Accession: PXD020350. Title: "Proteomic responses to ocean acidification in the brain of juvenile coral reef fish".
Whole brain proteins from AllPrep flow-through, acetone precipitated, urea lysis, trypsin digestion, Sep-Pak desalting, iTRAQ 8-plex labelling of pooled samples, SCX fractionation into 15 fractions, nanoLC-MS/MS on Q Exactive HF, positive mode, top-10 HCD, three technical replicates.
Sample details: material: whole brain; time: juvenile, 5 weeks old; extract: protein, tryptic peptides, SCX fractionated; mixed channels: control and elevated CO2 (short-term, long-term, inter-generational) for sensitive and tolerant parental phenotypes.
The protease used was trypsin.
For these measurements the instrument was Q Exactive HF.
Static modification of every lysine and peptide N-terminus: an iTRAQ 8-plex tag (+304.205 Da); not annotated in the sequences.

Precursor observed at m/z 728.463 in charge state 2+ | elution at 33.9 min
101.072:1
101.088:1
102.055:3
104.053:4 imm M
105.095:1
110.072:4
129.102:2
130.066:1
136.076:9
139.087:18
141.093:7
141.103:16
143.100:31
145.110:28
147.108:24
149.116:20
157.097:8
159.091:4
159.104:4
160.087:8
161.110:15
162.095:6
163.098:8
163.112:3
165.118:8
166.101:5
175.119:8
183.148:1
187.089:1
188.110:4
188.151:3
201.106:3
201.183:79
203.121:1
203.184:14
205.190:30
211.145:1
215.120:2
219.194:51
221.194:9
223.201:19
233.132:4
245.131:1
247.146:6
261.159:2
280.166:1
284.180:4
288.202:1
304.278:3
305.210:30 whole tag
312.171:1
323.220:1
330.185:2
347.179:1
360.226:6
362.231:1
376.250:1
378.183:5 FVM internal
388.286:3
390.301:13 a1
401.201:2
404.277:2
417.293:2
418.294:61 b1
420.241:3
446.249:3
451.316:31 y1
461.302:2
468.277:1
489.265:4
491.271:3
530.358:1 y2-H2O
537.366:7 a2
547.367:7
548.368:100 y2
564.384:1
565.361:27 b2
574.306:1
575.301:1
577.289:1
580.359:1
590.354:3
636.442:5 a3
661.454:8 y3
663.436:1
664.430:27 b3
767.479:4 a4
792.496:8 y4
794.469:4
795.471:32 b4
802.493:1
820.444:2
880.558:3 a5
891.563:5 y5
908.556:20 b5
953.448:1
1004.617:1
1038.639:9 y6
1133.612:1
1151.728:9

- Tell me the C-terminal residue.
  Lysine, written K.

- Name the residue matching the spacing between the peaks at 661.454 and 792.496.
  The observed gap, 131.042, agrees with the residue mass of methionine (M), 131.040.

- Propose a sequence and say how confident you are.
  IFVMIPK, probability 99%

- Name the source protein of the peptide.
  RNA binding motif protein 45 (A0A3Q1GE77), residues 115 to 121.

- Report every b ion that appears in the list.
  b1, b2, b3, b4 and b5.